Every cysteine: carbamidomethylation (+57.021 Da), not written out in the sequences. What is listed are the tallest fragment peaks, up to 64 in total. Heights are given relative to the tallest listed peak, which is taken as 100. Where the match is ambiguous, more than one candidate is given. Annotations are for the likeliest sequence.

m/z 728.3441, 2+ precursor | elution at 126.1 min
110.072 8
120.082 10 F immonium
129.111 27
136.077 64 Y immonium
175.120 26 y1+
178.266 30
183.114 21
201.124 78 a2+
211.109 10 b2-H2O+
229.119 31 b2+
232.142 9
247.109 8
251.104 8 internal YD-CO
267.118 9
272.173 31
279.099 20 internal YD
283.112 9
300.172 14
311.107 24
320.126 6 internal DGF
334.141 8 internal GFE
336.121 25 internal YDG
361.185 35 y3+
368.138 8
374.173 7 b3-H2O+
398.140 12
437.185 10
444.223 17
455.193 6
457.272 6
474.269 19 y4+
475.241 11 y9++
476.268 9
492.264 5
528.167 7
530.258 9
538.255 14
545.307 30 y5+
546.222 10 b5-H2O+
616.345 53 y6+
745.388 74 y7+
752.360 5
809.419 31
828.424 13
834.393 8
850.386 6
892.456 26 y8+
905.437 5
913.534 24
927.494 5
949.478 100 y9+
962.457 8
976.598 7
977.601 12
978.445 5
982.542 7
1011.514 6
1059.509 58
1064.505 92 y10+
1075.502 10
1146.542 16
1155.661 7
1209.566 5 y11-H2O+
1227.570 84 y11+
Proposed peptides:
1. EVYDGFEAAIGER 0.99
Mods: none | Molecular formula: C64H94N16O23 | Bond coverage: 10 of 12 | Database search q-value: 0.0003 | Protein: Translocase transmembrane protein (RHE_CH00008, Q2KE94) | Residues: 134-146 | Taxon: Rhizobium etli | Observed mass: 1454.674 Da

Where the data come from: Sample organism: Rhizobium etli CFN 42. Sample conditions: strain: CFN42; material: bacteroids from root nodules; setting: symbiosis with Phaseolus vulgaris; time: 18 days post-inoculation. Digested with trypsin. Mass spectrometer LTQ, fragmentation HCD.